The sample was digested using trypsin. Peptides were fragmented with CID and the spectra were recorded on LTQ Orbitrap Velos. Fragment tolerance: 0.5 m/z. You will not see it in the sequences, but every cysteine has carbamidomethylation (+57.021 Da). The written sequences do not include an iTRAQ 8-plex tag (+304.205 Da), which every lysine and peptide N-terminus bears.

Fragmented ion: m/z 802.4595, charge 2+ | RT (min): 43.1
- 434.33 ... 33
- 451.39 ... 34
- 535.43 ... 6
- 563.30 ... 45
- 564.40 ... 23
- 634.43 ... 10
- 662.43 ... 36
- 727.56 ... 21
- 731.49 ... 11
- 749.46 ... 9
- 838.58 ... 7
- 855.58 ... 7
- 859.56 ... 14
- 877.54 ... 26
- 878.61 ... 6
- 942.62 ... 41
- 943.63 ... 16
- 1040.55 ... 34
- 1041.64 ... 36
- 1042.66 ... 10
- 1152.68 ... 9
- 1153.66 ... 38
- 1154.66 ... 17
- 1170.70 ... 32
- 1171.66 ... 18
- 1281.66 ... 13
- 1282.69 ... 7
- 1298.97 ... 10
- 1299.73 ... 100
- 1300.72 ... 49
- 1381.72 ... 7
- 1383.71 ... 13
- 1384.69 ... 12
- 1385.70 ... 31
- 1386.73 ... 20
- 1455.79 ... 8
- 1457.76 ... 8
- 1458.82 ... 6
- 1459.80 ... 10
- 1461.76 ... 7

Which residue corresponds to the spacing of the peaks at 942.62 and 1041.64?
It works out to 99.02, which fits valine (V) (residue mass 99.07).

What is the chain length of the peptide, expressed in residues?
It has 8 residues.

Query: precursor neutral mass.
With 1.00728 as the proton mass, (m/z − 1.00728) × 2 = 1602.904 Da.

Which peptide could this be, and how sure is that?
EEVSQYLK (almost certain, 99%)

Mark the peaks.
451.39 = y1; 727.56 = y3; 855.58 = y4; 942.62 = y5; 1041.64 = y6; 1170.70 = y7; 434.33 = b1; 563.30 = b2; 662.43 = b3; 749.46 = b4; 877.54 = b5; 1040.55 = b6; 1153.66 = b7; 838.58 = y4-NH3; 1152.68 = y7-H2O; 731.49 = b4-H2O; 859.56 = b5-H2O; 535.43 = a2; 634.43 = a3; 878.61 = b5 iso1; 943.63 = y5 iso1; 1042.66 = y6 iso1; 1154.66 = b7 iso1; 1171.66 = y7 iso1